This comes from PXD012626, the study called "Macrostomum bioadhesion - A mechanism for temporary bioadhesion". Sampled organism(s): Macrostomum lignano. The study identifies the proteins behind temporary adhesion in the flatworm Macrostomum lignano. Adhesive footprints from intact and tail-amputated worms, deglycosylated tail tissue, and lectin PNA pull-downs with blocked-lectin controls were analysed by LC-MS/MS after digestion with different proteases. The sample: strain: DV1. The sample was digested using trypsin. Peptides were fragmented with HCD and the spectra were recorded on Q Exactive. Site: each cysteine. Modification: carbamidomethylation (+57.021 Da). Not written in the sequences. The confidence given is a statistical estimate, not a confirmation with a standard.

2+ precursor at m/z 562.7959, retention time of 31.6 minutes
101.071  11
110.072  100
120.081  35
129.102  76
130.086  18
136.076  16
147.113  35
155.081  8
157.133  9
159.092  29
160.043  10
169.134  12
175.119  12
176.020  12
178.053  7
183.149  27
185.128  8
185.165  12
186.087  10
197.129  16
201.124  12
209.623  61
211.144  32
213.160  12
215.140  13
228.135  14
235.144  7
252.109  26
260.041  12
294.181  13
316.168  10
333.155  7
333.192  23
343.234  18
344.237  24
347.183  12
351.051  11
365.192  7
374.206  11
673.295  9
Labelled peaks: 110.072 [imm(H)], 129.102 [y1-H2O+], 130.086 [y1-NH3+], 147.113 [y1+], 159.092 [imm(W)], 252.109 [b2+], 316.168 [y2-NH3+], 333.192 [y2+], 347.183 [b3-H2O+], 365.192 [b3+]
Sequence: HNLVNVDWK
Confidence: 0.98
Chemical formula: C51H77N15O14
Precursor mass error: -0.2 ppm
Matched intensity: 42%
Bond coverage: 4 of 8
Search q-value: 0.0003
Protein: Uncharacterized protein (BOX15_Mlig023963g1, A0A267FI94)
Species: Macrostomum lignano
Observed mass: 1123.577 Da